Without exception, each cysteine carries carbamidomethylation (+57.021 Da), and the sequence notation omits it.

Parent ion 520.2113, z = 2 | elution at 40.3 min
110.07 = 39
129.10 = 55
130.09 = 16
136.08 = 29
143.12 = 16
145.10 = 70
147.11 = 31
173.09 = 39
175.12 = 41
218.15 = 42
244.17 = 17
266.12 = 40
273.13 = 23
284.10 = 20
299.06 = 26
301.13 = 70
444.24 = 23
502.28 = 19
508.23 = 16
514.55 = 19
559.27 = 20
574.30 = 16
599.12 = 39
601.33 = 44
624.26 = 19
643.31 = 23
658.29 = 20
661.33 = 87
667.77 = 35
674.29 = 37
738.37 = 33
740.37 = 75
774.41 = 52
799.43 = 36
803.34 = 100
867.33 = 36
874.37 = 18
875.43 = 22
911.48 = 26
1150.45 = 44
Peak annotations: a2 145.10 | b2 173.09 | y1 175.12 | y3-CH4SO 444.24 | y3 508.23 | y4-CH4SO 559.27 | y5-CH4SO 674.29 | y6-CH4SO 803.34 | y6 867.33 | y7-CH4SO 874.37
Hits:
  TAEDDWM(+15.99)R [0.90]
Formula: C42H62N12O17S | Mass error: +0.4 ppm | Share of listed intensity explained: 28% | Cleavages seen: 3 of 7 | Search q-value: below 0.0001 | Precursor neutral mass: 1038.408 Da | Residues the ladder does not order: T1-A2, E3-D5, W6-M7

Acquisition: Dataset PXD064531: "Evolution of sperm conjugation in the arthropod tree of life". Experimental condition: organism: Cuerna striata; material: spermatostyles (pooled from several males); extract: SDS-PAGE gel slice, in-gel tryptic digest; fraction: gel slice 2. Protein digestion was performed with trypsin. Spectra from Orbitrap Fusion Lumos.